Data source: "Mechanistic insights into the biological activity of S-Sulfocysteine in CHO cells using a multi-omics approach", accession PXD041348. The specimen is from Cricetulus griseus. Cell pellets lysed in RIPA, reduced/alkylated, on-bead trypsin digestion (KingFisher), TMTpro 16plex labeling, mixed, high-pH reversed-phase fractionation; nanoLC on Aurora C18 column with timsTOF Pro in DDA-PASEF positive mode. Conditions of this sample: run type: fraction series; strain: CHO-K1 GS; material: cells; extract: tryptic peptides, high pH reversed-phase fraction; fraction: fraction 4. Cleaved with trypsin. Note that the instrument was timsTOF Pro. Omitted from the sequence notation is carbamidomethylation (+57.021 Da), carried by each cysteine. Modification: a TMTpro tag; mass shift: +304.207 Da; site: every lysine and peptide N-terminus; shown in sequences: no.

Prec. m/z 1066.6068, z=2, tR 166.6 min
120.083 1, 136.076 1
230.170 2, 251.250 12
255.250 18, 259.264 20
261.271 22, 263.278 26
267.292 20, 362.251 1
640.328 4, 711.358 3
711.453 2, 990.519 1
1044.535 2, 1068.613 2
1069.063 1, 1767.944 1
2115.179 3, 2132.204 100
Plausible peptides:
1) GYDAPLCNLLLFK (low)
Peak annotations: 120.083 = immonium F, 136.076 = immonium Y, 640.328 = b3, 711.358 = b4, 2132.204 = precursor